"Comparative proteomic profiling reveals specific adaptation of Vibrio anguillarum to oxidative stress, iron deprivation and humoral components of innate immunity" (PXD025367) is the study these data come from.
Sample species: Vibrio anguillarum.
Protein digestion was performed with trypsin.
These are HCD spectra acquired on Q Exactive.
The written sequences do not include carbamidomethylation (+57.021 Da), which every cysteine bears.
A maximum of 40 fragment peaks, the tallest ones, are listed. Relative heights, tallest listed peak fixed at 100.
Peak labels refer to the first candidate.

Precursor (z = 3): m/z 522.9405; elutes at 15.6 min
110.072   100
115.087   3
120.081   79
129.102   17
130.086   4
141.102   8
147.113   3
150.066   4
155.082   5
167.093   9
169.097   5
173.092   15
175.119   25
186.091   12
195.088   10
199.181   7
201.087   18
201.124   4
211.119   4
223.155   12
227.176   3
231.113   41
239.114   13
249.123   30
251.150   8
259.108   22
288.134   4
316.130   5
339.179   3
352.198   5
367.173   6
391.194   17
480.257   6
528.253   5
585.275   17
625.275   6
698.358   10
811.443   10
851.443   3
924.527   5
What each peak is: 175.119 (y1) | 391.194 (y3) | 528.253 (y4) | 585.275 (y5) | 698.358 (y6) | 811.443 (y7) | 924.527 (y8) | 259.108 (b2-H2O) | 316.130 (b3-H2O) | 625.275 (b6-H2O) | 851.443 (b8-H2O) | 249.123 (a2) | 155.082 (int. AT-H2O) | 167.093 (int. GH-CO) | 173.092 (int. AT) | 195.088 (int. GH) | 199.181 (int. II-CO) | 211.119 (int. TH-CO) | 223.155 (int. HI-CO) | 227.176 (int. II) | 239.114 (int. TH) | 251.150 (int. HI) | 352.198 (int. THI) | 367.173 (int. GATH) | 110.072 (H immonium) | 120.081 (F immonium)
Assignment: EFGATHIIIGHSER 99%
PTMs: none
Molecular formula: C69H107N21O21
Calculated mass: 1565.7950 Da
Share of listed intensity explained: 77%
Bond coverage: 7 of 13
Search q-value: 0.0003
Residues the ladder does not order: E1-H6, S12-E13